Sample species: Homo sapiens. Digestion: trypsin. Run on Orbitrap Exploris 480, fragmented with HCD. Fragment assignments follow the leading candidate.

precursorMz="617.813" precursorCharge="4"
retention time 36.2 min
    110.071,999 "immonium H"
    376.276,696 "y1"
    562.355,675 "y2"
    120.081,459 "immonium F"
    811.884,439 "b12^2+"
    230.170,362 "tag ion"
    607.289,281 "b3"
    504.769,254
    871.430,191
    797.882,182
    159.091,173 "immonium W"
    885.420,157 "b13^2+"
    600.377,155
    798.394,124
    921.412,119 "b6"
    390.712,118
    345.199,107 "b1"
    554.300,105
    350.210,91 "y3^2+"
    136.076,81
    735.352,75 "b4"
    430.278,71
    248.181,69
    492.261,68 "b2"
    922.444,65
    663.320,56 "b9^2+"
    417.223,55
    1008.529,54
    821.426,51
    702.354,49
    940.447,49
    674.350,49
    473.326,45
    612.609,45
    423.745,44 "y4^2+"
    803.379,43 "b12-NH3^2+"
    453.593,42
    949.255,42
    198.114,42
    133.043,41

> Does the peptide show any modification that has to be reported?
Yes - a TMT 6/10/11-plex tag on the N-terminus and a TMT 6/10/11-plex tag on K16.

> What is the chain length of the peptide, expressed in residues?
The peptide has 16 residues.

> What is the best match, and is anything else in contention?
[TMT6plex]-DFDQADTFRPAEFHWK[TMT6plex]
Certainty: 0.99

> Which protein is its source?
Calsyntenin-2 (CLSTN2, Q9H4D0), residues 430 to 445.